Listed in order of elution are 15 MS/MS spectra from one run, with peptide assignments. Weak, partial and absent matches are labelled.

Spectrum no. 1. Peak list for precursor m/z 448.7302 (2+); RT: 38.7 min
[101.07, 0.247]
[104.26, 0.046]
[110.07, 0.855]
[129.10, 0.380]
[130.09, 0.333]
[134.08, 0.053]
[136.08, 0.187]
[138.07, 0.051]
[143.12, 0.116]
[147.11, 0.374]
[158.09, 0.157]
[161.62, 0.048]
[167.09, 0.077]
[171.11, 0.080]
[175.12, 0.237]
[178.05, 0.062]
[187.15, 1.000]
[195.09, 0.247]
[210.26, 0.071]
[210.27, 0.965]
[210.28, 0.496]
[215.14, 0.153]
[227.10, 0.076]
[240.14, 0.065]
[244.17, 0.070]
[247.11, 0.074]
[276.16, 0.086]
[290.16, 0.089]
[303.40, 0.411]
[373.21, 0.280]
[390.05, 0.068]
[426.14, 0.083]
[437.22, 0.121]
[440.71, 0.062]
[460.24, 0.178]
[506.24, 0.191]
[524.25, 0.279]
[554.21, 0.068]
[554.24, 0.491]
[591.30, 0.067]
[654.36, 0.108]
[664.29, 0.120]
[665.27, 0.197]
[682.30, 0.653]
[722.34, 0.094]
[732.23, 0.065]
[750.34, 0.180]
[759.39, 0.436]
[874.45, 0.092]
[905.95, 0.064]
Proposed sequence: HGIESPEK (prob. 99%)
What each peak is:
  110.07 imm. H
  129.10 y1-H2O
  130.09 y1-NH3
  147.11 y1
  167.09 a2
  195.09 b2
  276.16 y2
  290.16 b3-H2O
  373.21 y3
  437.22 b4
  460.24 y4
  506.24 b5-H2O
  524.25 b5
  750.34 b7
  759.39 y7

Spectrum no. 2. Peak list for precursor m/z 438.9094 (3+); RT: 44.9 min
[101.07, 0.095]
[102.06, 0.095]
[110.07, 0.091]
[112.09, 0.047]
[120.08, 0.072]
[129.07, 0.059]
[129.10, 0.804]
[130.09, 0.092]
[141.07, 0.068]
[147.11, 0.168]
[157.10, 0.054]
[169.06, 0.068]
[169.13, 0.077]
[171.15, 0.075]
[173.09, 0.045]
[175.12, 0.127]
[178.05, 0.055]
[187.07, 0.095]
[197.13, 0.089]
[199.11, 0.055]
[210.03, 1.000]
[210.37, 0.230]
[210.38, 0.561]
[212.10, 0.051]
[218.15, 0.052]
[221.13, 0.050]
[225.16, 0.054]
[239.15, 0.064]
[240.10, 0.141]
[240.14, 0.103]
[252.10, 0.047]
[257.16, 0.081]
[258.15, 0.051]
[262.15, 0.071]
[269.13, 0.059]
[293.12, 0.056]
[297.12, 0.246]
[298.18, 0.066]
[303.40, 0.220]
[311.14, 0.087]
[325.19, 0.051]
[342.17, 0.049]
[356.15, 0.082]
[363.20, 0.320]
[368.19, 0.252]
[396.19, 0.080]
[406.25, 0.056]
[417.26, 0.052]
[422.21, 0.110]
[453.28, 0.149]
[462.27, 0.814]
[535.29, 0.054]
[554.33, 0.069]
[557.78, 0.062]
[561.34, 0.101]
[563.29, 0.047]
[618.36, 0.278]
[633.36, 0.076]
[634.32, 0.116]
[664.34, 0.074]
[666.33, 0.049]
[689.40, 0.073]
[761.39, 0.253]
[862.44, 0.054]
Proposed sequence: KQPVTPEEMKK (prob. 90%)
What each peak is:
  101.07 imm. Q
  102.06 imm. E
  129.10 y1-H2O
  130.09 y1-NH3
  147.11 y1
  239.15 b2-H2O
  240.14 b2-NH3
  257.16 b2
  406.25 y3
  453.28 b4
  535.29 y4
  554.33 b5
  664.34 y5
  761.39 y6
  862.44 y7
Likely co-fragmented peptide: EGAGVVTSR (2+), giving y1 175.12, b2 187.07, y2 262.15, y3 363.20, y4 462.27, y5 561.34, y6 618.36, y7 689.40

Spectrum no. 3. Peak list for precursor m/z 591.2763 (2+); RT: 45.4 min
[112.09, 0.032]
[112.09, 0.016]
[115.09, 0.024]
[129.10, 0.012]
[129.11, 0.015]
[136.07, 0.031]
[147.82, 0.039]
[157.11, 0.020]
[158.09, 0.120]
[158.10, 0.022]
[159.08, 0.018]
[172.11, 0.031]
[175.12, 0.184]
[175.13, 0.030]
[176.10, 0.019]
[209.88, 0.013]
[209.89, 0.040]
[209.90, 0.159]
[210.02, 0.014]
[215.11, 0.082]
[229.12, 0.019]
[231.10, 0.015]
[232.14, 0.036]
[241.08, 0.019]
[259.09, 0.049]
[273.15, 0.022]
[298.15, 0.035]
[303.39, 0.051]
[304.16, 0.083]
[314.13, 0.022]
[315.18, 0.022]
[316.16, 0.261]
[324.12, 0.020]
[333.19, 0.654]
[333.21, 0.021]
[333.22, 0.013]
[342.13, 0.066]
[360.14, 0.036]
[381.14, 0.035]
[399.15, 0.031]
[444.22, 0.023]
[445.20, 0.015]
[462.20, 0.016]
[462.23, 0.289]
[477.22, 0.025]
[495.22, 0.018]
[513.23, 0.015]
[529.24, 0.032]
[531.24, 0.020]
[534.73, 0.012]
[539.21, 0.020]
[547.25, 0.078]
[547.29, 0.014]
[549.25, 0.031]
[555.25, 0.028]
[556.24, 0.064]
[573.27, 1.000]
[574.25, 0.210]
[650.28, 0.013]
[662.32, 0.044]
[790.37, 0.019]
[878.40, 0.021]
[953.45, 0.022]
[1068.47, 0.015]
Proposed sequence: LDYQDKDER (prob. 90%)
Taxon: Drosophila melanogaster
What each peak is:
  129.11 imm. R
  136.07 imm. Y
  158.09 y1-NH3
  175.12 y1
  229.12 b2
  304.16 y2
  477.22 y7^2
  495.22 b8-H2O^2
  534.73 y8^2
  547.29 y4
  662.32 y5
  790.37 y6
  878.40 b7
  953.45 y7
  1068.47 y8

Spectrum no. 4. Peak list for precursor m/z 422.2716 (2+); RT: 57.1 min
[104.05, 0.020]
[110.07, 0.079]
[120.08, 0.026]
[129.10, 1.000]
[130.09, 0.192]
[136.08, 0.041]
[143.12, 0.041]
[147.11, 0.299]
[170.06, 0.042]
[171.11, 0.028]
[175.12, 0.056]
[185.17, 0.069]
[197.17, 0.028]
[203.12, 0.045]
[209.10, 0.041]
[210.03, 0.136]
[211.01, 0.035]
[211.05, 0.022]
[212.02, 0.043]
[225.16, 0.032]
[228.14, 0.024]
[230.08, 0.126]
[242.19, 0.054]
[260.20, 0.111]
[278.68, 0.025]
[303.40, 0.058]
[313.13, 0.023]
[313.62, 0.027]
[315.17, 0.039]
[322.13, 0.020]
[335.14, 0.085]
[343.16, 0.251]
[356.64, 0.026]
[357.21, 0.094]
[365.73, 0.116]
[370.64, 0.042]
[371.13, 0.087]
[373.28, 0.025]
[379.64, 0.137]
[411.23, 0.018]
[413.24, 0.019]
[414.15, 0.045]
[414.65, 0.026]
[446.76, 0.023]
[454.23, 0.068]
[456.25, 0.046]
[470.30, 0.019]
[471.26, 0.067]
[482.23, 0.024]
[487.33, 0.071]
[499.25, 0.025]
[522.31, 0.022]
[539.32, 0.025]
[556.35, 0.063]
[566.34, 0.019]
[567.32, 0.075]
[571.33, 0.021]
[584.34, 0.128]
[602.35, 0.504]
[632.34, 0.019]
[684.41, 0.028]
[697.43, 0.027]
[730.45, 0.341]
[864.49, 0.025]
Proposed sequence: LKDNLIK (prob. 99%)
What each peak is:
  129.10 y1-H2O
  130.09 y1-NH3
  147.11 y1
  225.16 b2-NH3
  228.14 NL internal
  230.08 DN internal
  242.19 b2
  260.20 y2
  343.16 DNL internal
  357.21 b3
  365.73 y6^2
  373.28 y3
  454.23 b4-NH3
  456.25 DNLI internal
  470.30 y4-NH3
  471.26 b4
  487.33 y4
  556.35 a5
  566.34 b5-H2O
  567.32 b5-NH3
  584.34 b5
  602.35 y5
  697.43 b6
  730.45 y6

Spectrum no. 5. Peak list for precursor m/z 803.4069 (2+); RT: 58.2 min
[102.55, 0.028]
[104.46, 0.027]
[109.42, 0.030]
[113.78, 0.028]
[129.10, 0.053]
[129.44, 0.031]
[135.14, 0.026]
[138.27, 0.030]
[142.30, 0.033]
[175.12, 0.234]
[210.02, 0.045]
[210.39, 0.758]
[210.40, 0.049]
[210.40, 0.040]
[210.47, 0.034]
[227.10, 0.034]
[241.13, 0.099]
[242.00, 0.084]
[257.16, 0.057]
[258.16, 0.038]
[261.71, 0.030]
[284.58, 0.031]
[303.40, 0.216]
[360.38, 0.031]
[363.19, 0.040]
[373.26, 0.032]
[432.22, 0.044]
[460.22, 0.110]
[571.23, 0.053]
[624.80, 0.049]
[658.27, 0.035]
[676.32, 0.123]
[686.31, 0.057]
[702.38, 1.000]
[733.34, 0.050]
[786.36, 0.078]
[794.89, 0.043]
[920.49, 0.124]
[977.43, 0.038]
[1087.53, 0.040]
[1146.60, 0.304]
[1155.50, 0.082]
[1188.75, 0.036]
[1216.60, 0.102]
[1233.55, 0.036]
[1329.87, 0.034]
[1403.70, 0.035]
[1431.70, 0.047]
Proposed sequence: SDTRPEYQQQVVR (prob. 99%)
Taxon: Drosophila melanogaster
What each peak is:
  175.12 y1
  227.10 PE internal
  257.16 y2-NH3
  258.16 TR internal
  373.26 y3
  432.22 a4
  460.22 b4
  686.31 b6
  702.38 y11^2
  794.89 precursor-NH3^2
  920.49 y7
  977.43 b8
  1146.60 y9
  1233.55 b10
  1403.70 a12
  1431.70 b12

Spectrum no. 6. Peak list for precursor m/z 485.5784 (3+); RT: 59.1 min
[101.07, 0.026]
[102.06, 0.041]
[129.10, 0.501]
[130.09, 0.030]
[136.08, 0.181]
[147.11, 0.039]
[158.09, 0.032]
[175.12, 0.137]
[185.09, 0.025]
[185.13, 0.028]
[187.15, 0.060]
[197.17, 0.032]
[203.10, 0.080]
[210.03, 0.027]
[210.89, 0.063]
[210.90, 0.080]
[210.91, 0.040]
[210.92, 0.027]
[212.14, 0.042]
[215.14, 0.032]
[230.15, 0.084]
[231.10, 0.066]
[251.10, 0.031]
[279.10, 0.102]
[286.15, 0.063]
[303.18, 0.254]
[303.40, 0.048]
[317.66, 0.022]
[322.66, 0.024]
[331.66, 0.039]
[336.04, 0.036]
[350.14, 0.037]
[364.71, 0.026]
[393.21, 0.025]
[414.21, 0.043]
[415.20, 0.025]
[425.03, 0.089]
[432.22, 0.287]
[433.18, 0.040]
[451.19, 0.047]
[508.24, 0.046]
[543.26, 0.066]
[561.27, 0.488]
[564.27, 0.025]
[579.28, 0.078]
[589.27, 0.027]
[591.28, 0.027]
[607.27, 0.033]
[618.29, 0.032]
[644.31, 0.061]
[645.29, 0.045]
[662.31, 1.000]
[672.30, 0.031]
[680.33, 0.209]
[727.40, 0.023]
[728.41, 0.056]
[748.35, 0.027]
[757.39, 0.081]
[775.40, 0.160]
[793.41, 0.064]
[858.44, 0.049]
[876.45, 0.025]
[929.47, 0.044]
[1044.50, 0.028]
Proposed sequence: TKYDATLTEEQR (prob. 95%)
Taxon: Drosophila melanogaster
What each peak is:
  101.07 imm. Q
  102.06 imm. E
  136.08 imm. Y
  158.09 y1-NH3
  175.12 y1
  187.15 TL-CO internal
  203.10 TE-CO internal
  212.14 b2-H2O
  215.14 TL internal
  230.15 b2
  231.10 TE internal
  251.10 YD-CO internal
  279.10 YD internal
  286.15 y2-NH3
  303.18 y2
  322.66 y5-H2O^2
  331.66 y5^2
  350.14 YDA internal
  393.21 b3
  414.21 y3-H2O
  415.20 y3-NH3
  432.22 y3
  451.19 YDAT internal
  508.24 b4
  543.26 y4-H2O
  561.27 y4
  579.28 b5
  644.31 y5-H2O
  662.31 y5
  680.33 b6
  757.39 y6-H2O
  775.40 y6
  793.41 b7
  858.44 y7-H2O
  876.45 y7
  929.47 y8-H2O
  1044.50 y9-H2O

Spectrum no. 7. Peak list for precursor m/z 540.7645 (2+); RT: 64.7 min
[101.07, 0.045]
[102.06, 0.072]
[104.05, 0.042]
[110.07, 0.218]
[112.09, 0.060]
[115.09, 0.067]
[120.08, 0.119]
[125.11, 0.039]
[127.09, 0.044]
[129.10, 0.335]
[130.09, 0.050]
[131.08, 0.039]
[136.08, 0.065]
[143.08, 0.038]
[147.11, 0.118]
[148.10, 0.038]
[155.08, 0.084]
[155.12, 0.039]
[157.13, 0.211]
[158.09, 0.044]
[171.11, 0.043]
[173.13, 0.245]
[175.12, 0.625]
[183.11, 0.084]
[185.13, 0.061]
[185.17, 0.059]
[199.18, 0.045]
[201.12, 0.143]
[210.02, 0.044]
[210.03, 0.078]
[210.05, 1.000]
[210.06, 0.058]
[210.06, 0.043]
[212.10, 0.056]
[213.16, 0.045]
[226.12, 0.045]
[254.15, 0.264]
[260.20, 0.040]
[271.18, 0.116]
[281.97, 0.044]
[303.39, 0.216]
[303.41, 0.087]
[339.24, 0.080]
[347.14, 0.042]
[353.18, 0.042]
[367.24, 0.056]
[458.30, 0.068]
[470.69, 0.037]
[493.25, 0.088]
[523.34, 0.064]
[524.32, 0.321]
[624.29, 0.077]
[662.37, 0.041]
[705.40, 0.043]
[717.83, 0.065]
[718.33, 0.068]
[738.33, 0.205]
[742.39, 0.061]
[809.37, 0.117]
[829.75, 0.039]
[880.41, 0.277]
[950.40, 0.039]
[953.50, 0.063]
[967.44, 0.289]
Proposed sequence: LSAANMNTMK (prob. 99%)
Taxon: Drosophila melanogaster
What each peak is:
  104.05 imm. M
  129.10 y1-H2O
  130.09 y1-NH3
  147.11 y1
  173.13 a2
  183.11 b2-H2O
  201.12 b2
  254.15 b3-H2O
  347.14 MNT internal
  493.25 y4
  624.29 y5
  738.33 y6
  809.37 y7
  880.41 y8
  950.40 y9-NH3
  967.44 y9

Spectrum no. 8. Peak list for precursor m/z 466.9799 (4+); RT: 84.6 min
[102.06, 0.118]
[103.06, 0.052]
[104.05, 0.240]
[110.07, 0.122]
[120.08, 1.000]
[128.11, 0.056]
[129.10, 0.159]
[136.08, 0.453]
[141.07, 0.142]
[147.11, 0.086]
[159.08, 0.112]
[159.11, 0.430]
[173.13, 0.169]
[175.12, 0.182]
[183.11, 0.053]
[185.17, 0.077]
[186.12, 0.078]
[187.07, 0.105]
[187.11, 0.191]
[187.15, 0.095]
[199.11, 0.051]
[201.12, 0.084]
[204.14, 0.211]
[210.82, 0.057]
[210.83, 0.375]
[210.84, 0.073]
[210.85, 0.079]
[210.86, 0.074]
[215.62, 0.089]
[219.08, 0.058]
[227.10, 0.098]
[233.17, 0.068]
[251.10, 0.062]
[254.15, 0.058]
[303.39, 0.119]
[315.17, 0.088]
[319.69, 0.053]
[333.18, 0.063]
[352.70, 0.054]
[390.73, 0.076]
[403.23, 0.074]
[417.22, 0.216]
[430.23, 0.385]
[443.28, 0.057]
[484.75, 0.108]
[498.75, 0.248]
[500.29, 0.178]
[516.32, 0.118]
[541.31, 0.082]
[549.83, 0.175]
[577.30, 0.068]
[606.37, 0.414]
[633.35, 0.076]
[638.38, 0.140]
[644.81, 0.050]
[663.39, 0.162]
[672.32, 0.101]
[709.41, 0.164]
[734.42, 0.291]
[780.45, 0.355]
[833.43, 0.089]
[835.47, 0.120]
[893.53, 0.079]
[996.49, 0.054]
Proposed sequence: ERLPHAEYYEFPEGK (prob. 99%)
What each peak is:
  102.06 a1
  110.07 imm. H
  120.08 imm. F
  129.10 y1-H2O
  136.08 imm. Y
  147.11 y1
  186.12 y2-H2O
  187.11 y2-NH3
  204.14 y2
  215.62 y4^2
  315.17 y3-H2O
  333.18 y3
  352.70 b6^2
  417.22 b7^2
  430.23 y4
  498.75 b8^2
  577.30 y5
  633.35 b5
  644.81 b10^2
  833.43 b7
  996.49 b8

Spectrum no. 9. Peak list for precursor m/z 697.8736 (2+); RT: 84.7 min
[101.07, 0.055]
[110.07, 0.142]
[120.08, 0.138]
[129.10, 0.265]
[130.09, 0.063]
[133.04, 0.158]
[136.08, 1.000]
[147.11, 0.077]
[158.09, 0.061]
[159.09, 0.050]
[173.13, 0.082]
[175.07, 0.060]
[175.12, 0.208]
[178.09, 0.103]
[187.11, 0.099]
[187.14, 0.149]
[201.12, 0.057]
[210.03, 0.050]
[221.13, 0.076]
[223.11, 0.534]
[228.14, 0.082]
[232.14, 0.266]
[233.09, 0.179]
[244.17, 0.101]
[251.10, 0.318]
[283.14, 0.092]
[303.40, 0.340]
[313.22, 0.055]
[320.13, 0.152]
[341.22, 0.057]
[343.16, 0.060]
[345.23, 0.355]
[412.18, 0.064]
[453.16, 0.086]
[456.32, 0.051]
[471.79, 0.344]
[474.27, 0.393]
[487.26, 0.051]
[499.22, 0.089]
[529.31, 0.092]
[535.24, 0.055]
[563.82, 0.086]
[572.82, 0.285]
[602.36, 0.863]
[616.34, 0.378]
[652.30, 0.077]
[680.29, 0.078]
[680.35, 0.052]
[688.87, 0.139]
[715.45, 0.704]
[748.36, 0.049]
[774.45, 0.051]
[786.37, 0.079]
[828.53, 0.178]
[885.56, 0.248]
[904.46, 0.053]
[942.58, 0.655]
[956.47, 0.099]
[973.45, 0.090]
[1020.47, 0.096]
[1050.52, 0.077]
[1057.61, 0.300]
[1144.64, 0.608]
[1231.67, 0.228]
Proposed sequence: YSSDGGLIKEIGR (prob. 99%)
Taxon: Drosophila melanogaster
What each peak is:
  136.08 imm. Y
  158.09 y1-NH3
  175.07 SS internal
  175.12 y1
  223.11 a2
  228.14 GGL internal
  232.14 y2
  233.09 b2-H2O
  251.10 b2
  320.13 b3-H2O
  341.22 GGLI internal
  343.16 DGGL internal
  345.23 y3
  453.16 b4
  471.79 y9^2
  474.27 y4
  529.31 y10^2
  563.82 y11-H2O^2
  572.82 y11^2
  602.36 y5
  616.34 y12^2
  652.30 a7
  680.29 b7
  688.87 precursor-H2O^2
  715.45 y6
  828.53 y7
  885.56 y8
  942.58 y9
  1050.52 b10
  1057.61 y10
  1144.64 y11
  1231.67 y12

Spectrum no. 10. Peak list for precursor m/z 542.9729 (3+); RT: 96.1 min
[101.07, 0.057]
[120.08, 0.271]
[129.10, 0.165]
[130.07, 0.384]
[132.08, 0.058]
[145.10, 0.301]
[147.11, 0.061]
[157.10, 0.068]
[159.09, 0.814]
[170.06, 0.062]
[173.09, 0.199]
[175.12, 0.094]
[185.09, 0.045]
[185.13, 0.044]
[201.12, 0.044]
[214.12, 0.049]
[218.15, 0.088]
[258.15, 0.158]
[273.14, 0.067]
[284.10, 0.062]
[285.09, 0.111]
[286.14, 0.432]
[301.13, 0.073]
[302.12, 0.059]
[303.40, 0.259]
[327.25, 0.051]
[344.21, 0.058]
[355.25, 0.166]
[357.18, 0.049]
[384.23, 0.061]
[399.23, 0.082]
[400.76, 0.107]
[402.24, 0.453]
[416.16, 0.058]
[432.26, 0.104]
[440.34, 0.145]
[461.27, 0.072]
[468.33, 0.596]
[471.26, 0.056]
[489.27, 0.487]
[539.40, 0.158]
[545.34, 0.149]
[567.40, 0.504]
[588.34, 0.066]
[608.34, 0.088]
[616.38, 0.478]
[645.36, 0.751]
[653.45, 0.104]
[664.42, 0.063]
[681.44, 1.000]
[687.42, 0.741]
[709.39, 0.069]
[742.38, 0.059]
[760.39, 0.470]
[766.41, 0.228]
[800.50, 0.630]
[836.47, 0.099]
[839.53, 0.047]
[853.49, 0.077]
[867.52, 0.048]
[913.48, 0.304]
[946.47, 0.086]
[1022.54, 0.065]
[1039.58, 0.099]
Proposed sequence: RVVIVNWDGVSPSAK (prob. 99%)
What each peak is:
  129.10 y1-H2O
  147.11 y1
  157.10 GV internal
  159.09 imm. W
  185.09 SP internal
  201.12 y2-NH3
  214.12 VN internal
  218.15 y2
  273.14 NW-CO internal
  301.13 NW internal
  302.12 WD internal
  327.25 a3
  355.25 b3
  384.23 y4-H2O
  402.24 y4
  416.16 NWD internal
  440.34 a4
  468.33 b4
  471.26 y5-H2O
  489.27 y5
  539.40 a5
  567.40 b5
  588.34 y6
  645.36 y7
  653.45 a6
  664.42 b6-NH3
  681.44 b6
  742.38 y8-H2O
  760.39 y8
  839.53 a7
  867.52 b7
  946.47 y9
  1022.54 b9-NH3
  1039.58 b9
Likely co-fragmented peptide: DGILAALKER (2+), giving y1 175.12, b3 286.14, b4 399.23, y3 432.26, y4 545.34, y5 616.38, y6 687.42, y7 800.50

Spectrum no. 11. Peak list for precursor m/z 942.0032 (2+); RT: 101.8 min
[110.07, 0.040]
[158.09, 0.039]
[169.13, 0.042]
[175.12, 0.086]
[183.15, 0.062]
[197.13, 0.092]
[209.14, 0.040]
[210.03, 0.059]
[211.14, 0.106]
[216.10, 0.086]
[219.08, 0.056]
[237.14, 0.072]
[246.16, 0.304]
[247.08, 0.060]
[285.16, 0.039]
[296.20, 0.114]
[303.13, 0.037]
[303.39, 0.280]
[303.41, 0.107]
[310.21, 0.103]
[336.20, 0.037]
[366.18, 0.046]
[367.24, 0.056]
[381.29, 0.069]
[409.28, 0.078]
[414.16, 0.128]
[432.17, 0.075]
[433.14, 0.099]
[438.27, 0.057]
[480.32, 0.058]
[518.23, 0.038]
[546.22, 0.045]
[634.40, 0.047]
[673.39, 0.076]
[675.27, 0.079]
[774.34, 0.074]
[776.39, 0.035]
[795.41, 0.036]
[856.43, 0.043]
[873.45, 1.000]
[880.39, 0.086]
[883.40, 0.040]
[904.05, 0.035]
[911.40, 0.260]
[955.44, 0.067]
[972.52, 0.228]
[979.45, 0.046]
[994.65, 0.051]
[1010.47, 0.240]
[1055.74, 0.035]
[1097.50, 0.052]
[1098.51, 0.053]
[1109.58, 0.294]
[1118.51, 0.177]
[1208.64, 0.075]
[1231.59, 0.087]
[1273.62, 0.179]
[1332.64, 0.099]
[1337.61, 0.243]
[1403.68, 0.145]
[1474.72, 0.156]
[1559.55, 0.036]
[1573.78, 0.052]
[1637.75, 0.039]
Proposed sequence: LPVVAATIYC(+57.02)NTYRGGK (prob. 99%)
What each peak is:
  183.15 a2
  211.14 b2
  310.21 b3
  381.29 a4
  409.28 b4
  480.32 b5
  634.40 b7-H2O
  795.41 y7
  955.44 y8
  1118.51 y9
  1231.59 y10
  1332.64 y11
  1403.68 y12
  1474.72 y13
  1573.78 y14

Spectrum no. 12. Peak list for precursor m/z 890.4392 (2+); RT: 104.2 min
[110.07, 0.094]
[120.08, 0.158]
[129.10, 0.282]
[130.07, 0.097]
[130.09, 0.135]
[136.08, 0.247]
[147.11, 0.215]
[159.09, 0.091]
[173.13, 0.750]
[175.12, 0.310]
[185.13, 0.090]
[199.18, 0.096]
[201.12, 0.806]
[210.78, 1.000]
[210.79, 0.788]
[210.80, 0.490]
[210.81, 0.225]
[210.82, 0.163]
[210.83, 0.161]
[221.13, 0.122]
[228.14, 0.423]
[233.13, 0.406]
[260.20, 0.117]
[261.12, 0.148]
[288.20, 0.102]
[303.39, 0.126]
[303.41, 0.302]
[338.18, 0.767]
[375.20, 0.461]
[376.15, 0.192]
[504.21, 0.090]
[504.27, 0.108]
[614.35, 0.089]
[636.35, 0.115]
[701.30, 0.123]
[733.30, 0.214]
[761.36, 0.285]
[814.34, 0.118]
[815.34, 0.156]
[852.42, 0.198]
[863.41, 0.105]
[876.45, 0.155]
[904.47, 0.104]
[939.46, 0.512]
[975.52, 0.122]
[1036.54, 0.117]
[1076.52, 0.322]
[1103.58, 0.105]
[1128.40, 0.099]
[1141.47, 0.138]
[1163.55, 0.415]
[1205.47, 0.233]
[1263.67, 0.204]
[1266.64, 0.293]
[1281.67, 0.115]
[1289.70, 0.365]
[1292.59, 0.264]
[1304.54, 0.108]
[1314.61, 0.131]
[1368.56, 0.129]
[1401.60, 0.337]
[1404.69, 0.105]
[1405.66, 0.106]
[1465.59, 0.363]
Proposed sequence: LNFLESHSSEFNVTR (prob. 99%)
Taxon: Drosophila melanogaster
What each peak is:
  110.07 imm. H
  120.08 imm. F
  175.12 y1
  228.14 b2
  375.20 b3
  636.35 y5
  852.42 y7
  939.46 y8
  1076.52 y9
  1163.55 y10
  1292.59 y11

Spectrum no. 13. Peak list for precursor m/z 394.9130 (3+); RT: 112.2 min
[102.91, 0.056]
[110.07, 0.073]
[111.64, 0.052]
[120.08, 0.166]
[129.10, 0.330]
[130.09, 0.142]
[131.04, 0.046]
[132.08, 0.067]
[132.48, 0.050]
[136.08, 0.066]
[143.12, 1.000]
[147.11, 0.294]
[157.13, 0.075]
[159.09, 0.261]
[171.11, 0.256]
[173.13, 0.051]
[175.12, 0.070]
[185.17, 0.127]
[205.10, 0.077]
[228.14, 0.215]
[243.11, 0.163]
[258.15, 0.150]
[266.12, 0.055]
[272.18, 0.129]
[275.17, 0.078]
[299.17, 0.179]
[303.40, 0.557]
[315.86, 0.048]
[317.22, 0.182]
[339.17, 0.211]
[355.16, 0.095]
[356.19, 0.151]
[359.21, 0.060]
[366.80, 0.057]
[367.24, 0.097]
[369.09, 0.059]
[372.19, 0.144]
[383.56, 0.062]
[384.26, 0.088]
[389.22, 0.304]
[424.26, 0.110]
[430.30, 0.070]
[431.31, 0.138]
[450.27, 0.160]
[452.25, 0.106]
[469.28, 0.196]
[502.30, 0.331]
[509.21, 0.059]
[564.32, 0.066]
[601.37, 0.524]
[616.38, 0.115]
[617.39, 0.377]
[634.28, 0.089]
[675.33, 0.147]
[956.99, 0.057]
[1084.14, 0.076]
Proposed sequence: GLLNAIVINQK (prob. 99%)
Taxon: Drosophila melanogaster
What each peak is:
  129.10 y1-H2O
  130.09 y1-NH3
  143.12 a2
  147.11 y1
  171.11 b2
  228.14 LN internal
  243.11 NQ internal
  258.15 y2-NH3
  275.17 y2
  299.17 LNA internal
  356.19 INQ internal
  372.19 y3-NH3
  389.22 y3
  450.27 y8^2
  452.25 b5-NH3
  469.28 b5
  502.30 y4
  601.37 y5

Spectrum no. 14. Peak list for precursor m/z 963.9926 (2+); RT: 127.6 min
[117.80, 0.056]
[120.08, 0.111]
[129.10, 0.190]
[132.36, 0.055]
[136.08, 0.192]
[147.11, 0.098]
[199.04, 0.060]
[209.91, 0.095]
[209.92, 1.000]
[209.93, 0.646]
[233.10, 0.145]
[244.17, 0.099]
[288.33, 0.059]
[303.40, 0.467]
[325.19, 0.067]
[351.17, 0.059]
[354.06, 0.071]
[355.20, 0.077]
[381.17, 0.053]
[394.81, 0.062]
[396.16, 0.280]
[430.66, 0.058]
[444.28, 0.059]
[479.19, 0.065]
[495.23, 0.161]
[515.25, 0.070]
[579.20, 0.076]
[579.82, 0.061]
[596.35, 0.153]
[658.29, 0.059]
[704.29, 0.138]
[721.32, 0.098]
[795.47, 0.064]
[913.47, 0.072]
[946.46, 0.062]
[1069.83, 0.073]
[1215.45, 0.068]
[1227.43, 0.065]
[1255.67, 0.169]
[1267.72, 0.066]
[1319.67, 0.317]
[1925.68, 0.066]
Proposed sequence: TMYVIPFSM(+15.99)GPVGSPLSK (prob. 90%)
Taxon: Drosophila melanogaster
What each peak is:
  120.08 imm. F
  129.10 y1-H2O
  136.08 imm. Y
  147.11 y1
  233.10 b2
  355.20 GSPL internal
  396.16 b3
  444.28 y4
  495.23 b4
  913.47 y17^2
  1255.67 y13-CH4SO
  1319.67 y13

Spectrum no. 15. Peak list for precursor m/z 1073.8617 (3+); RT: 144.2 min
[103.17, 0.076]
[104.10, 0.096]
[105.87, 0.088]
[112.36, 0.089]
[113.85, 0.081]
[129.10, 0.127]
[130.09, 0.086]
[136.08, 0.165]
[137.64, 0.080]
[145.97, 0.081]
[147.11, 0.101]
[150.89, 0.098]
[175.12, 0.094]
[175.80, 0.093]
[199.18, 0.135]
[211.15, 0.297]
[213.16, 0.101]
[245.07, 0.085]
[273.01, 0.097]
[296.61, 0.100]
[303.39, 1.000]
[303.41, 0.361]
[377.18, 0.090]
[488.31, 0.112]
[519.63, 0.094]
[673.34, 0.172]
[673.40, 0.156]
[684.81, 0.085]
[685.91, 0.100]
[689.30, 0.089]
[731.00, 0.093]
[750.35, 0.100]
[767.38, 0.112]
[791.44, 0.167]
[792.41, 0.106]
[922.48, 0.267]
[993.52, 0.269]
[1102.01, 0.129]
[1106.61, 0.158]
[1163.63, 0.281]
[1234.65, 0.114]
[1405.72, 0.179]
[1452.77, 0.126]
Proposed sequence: YNLNYIALDGTIGC(+57.02)M(+15.99)VNGAGLAMATMDIIK (prob. 80%); else YNLNYVAM(+15.99)DGNIGC(+57.02)LVNGAGLAMATMDIIK as its M+1 isotope (prob. 10%)
Another sequence also explains some of the peaks.
What each peak is under the best match:
  129.10 y1-H2O
  130.09 y1-NH3
  136.08 imm. Y
  147.11 y1
  488.31 y4
  791.44 y7
  922.48 y8
  993.52 y9
  1106.61 y10
  1163.63 y11
  1234.65 y12
  1405.72 y14

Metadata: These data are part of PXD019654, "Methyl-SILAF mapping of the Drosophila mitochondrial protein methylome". Taxon: Drosophila melanogaster. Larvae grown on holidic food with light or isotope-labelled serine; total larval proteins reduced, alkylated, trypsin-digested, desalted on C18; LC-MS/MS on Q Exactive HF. Digestion enzyme: trypsin. These are HCD spectra.